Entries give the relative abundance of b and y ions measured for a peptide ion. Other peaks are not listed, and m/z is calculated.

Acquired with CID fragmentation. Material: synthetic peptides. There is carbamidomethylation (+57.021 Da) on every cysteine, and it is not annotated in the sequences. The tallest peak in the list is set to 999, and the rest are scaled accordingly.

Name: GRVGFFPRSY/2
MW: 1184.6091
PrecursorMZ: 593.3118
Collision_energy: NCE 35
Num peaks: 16
182.081 32 y1
214.130 161 b2
269.113 97 y2
313.198 32 b3
408.706 129 y6^2
459.259 999 b8^2
502.775 258 b9^2
517.288 161 b5
522.267 483 y4
564.801 97 y9^2
664.357 902 b6
669.336 387 y5
761.409 32 b7
816.404 193 y6
873.425 612 y7
972.494 612 y8

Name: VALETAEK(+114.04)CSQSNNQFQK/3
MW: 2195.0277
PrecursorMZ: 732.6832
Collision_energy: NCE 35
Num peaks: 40
275.171 30 y2
275.653 10 y4^2
284.197 80 b3
389.696 10 y6^2
413.239 140 b4
422.240 110 y3
433.212 30 y7^2
478.756 10 b8^2
497.241 60 y8^2
514.287 80 b5
540.757 70 y9^2
550.298 70 y4
558.771 40 b9^2
585.324 140 b6
602.287 30 b10^2
620.772 320 y10^2
664.341 240 y5
666.317 130 b11^2
709.833 40 b12^2
714.367 220 b7
741.841 200 y11^2
766.854 20 b13^2
778.384 130 y6
806.363 350 y12^2
823.876 60 b14^2
841.881 500 y13^2
865.416 310 y7
887.905 150 b15^2
892.405 999 y14^2
956.505 879 b8
961.439 120 b16^2
993.475 50 y8
1013.468 869 y16^2
1025.468 120 b17^2
1048.987 170 y17^2
1080.507 60 y9
1116.535 50 b9
1203.567 30 b10
1240.537 20 y10
1331.626 20 b11

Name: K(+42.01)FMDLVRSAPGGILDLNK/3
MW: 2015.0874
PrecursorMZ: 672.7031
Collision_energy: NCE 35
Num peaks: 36
261.156 20 y2
318.181 80 b2
374.240 50 y3
449.222 40 b3
463.769 629 y9^2
466.755 70 b7^2
489.267 40 y4
499.287 20 y10^2
510.271 100 b8^2
542.803 40 y11^2
545.789 380 b9^2
564.249 50 b4
594.316 30 b10^2
602.351 80 y5
620.854 110 y12^2
622.826 20 b11^2
651.337 70 b12^2
707.879 30 b13^2
715.435 20 y6
726.930 70 y14^2
764.421 20 b14^2
772.456 50 y7
776.401 50 b6
784.444 170 y15^2
821.935 30 b15^2
829.478 90 y8
849.964 420 y16^2
878.477 30 b16^2
923.498 90 y17^2
926.531 999 y9
932.502 20 b7
935.498 20 b17^2
997.568 10 y10
1019.534 10 b8
1084.600 20 y11
1090.571 410 b9

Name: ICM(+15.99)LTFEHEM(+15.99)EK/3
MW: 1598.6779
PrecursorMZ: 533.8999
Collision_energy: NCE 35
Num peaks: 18
274.122 90 b2
345.150 40 y5^2
421.157 30 b3
423.191 20 y3
483.205 70 y7^2
524.733 150 b8^2
552.233 30 y4
589.254 10 b9^2
590.271 140 y9^2
635.289 50 b5
662.772 20 b10^2
663.789 739 y10^2
689.292 50 y5
727.293 30 b11^2
743.804 999 y11^2
782.358 10 b6
818.335 20 y6
965.403 20 y7

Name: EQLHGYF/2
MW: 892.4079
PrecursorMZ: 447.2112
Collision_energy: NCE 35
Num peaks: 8
166.086 999 y1
329.150 46 y2
364.672 23 b6^2
386.171 46 y3
508.251 23 b4
523.230 93 y4
636.314 116 y5
728.336 186 b6

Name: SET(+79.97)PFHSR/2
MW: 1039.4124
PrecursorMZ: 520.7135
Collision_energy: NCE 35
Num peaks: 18
175.119 60 y1
217.082 150 b2
262.151 190 y2
273.643 10 y4^2
322.169 130 y5^2
390.142 10 b6^2
398.096 470 b3
399.210 320 y3
412.676 440 y6^2
433.658 70 b7^2
477.197 40 y7^2
495.149 40 b4
546.278 100 y4
642.217 40 b5
643.331 999 y5
779.276 100 b6
824.345 70 y6
866.308 30 b7

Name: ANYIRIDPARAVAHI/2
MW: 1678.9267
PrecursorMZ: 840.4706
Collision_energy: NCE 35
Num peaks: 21
269.161 20 y2
340.198 20 y3
349.151 50 b3
417.751 20 y8^2
462.235 20 b4
510.303 30 y5
585.823 30 b10^2
618.336 130 b5
621.341 20 b11^2
666.405 30 y6
670.875 50 b12^2
706.394 60 b13^2
731.420 60 b6
747.931 110 y13^2
774.923 360 b14^2
804.952 60 y14^2
834.494 999 y8
846.447 769 b7
949.521 30 y9
1062.605 30 y10
1170.638 20 b10

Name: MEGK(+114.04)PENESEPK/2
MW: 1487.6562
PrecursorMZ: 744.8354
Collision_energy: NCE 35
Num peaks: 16
244.166 50 y2
261.090 30 b2
318.112 10 b3
460.240 30 y4
560.250 440 b4
586.283 40 y9^2
589.283 20 y5
614.794 170 y10^2
679.315 40 y11^2
703.326 40 y6
786.345 10 b6
900.388 10 b7
929.421 999 y8
1029.431 20 b8
1228.580 40 y10
1245.505 90 b10

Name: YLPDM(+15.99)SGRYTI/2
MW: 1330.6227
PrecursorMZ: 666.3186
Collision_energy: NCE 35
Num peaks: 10
277.155 30 b2
528.245 999 y9^2
550.247 10 b9^2
584.787 10 y10^2
600.771 140 b10^2
609.336 10 y5
696.367 10 y6
843.403 10 y7
936.424 20 b8
1055.483 120 y9

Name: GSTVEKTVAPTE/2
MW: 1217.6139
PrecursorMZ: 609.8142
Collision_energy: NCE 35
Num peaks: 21
249.108 60 y2
345.177 30 b4
346.161 669 y3
417.198 470 y4
437.729 20 y8^2
474.219 30 b5
485.764 20 b10^2
487.264 20 y9^2
516.266 30 y5
536.288 110 b11^2
537.787 50 y10^2
581.304 80 y11^2
602.314 40 b6
617.314 20 y6
703.362 30 b7
745.409 80 y7
802.430 529 b8
873.468 999 b9
874.452 519 y8
973.520 30 y9
1071.568 30 b11

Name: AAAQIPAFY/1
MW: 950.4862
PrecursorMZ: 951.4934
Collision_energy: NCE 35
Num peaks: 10
329.150 110 y2
342.177 30 b4
455.261 210 b5
497.239 999 y4
552.314 20 b6
610.324 110 y5
623.351 90 b7
738.382 30 y6
770.420 689 b8
809.419 30 y7